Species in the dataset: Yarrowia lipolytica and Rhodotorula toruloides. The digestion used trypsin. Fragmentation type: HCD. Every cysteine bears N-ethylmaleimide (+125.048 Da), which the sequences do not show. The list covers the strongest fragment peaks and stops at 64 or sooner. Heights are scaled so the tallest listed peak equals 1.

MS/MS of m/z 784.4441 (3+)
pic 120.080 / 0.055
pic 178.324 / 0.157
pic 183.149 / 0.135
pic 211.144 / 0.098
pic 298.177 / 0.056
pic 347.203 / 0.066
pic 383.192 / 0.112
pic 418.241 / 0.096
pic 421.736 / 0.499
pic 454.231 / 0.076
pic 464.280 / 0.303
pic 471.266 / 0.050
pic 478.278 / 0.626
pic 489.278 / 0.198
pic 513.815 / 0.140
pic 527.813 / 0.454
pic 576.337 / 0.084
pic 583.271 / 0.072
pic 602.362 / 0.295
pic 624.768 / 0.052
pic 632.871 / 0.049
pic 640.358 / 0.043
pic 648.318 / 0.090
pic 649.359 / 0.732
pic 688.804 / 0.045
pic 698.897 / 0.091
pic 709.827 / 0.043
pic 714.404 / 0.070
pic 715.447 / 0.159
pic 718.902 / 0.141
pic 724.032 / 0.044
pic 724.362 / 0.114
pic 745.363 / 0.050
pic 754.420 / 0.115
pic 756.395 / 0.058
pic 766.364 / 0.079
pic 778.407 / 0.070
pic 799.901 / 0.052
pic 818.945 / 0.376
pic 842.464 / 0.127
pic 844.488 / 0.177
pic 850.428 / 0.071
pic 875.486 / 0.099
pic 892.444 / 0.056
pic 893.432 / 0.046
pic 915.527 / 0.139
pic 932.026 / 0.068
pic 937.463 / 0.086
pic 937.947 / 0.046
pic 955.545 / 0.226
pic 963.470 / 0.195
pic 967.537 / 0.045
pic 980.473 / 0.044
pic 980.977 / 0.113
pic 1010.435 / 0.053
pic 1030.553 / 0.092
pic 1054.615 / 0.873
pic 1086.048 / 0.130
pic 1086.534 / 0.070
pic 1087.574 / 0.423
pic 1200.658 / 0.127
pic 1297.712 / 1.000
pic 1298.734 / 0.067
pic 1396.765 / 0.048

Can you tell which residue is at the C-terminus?
It is arginine (R).

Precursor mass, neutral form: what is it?
Take the m/z, subtract 1.00728, multiply what remains by 3, and you get 2350.310 Da.

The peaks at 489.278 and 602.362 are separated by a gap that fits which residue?
Subtraction gives 113.084, which matches the residue mass of leucine or isoleucine (L/I) (113.084).

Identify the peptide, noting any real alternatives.
IGVIHGHQIVPLGDAEILAATAR (prob. 0.99)

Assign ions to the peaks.
1297.712 = y13 | 1054.615 = b10 | 649.359 = y13^2 | 478.278 = b9^2 | 421.736 = b8^2 | 527.813 = b10^2 | 1087.574 = y11 | 818.945 = b16^2 | 602.362 = y6 | 955.545 = b9 | 489.278 = y5 | 844.488 = y8 | 715.447 = y7 | 718.902 = b14^2 | 915.527 = y9 | 183.149 = internal-PL-28 | 842.464 = b8 | 1200.658 = y12 | 754.420 = b15^2 | 383.192 = internal-PLGD | 875.486 = b17^2 | 211.144 = internal-PL | 418.241 = y4 | 1030.553 = y10 | 698.897 = y14^2 | 576.337 = b11^2 | 454.231 = internal-PLGDA | 583.271 = internal-PLGDAE | 714.404 = b7 | 932.026 = b18^2 | 347.203 = y3 | 471.266 = y5-18 | 640.358 = y13-18^2